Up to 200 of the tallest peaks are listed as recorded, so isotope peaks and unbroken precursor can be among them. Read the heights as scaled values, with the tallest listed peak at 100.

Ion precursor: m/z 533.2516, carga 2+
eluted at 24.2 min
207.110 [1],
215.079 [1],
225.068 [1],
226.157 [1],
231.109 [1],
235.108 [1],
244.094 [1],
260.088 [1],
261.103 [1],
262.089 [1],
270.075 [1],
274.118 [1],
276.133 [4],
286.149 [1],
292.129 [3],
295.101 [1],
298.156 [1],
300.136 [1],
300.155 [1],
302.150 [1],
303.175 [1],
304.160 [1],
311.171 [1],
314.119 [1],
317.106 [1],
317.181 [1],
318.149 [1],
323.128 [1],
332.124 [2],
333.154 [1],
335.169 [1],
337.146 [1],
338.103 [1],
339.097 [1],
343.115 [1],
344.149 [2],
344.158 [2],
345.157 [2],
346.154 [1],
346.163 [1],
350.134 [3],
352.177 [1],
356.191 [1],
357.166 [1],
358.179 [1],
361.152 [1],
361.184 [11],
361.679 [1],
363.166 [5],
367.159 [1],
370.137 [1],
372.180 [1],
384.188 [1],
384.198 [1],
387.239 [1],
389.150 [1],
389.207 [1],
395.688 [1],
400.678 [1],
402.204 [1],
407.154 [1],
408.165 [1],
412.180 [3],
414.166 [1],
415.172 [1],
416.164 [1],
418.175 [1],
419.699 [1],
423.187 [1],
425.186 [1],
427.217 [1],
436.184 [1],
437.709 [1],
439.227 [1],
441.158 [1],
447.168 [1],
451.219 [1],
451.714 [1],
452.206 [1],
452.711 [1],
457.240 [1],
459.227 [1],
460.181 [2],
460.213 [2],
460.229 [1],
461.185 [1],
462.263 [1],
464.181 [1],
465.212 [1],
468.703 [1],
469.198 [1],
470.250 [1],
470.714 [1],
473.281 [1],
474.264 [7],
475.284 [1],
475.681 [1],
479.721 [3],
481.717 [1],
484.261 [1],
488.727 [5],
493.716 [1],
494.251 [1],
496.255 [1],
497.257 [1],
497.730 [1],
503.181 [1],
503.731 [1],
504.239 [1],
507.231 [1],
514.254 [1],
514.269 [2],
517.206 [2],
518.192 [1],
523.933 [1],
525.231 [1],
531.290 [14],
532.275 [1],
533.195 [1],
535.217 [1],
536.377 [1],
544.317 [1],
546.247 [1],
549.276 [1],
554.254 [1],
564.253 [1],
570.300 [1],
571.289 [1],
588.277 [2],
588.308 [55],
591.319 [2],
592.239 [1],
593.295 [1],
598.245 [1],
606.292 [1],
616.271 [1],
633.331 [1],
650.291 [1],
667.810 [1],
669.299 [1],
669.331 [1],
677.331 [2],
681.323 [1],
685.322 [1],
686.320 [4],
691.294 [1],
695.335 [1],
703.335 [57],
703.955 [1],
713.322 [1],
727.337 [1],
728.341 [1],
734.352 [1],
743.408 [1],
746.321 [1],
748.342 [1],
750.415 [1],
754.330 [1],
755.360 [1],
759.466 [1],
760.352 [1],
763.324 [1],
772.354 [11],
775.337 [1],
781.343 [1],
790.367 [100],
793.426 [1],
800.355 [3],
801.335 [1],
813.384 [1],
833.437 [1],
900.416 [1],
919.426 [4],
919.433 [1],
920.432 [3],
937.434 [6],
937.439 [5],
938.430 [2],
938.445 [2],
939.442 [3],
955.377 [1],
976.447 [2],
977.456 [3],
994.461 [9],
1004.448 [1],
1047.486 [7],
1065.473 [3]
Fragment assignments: 304.160 is y2, 361.184 is y3, 474.264 is y4, 531.290 is y5, 588.308 is y6, 703.335 is y7, 352.177 is y7++, 790.367 is y8, 395.688 is y8++, 937.439 is y9, 994.461 is y10, 497.730 is y10++, 276.133 is b3, 363.166 is b4, 535.217 is b6, 592.239 is b7, 286.149 is y2-H2O, 344.158 is y3-NH3, 457.240 is y4-NH3, 514.269 is y5-NH3, 570.300 is y6-H2O, 571.289 is y6-NH3, 685.322 is y7-H2O, 686.320 is y7-NH3, 772.354 is y8-H2O, 919.426 is y9-H2O, 460.213 is y9-H2O++, 976.447 is y10-H2O, 488.727 is y10-H2O++, 460.181 is b5-H2O, 517.206 is b6-H2O, 335.169 is a4, 235.108 is internal-FS, 260.088 is internal-SDG, 274.118 is internal-GFS-H2O, 292.129 is internal-GFS, 300.155 is internal-LGE, 317.106 is internal-SDGG, 332.124 is internal-FSD-H2O, 350.134 is internal-FSD, 407.154 is internal-GFSD, 461.185 is b5-H2O 13C, 920.432 is y9-H2O 13C, 938.445 is y9 13C
Candidate: AGFSDGGLGER (confidence 99%)
PTMs: none
Formula: C44H68N14O17
Theoretical neutral mass: 1064.4887 Da
Matched intensity: 72%
Backbone bonds with an ion: 9 of 10
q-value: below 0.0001
Protein match: Peptidase, M14 family (CCNA_00313, A0A0H3C5L8)
Organism: Caulobacter vibrioides
Stretches of unproven order: E10-R11

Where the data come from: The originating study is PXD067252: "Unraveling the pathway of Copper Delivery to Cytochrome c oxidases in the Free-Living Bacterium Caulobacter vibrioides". Source organism: Caulobacter vibrioides NA1000. The sample: strain: NA1000; material: whole cells. The proteins had been digested by trypsin. These spectra were measured on timsTOF Pro.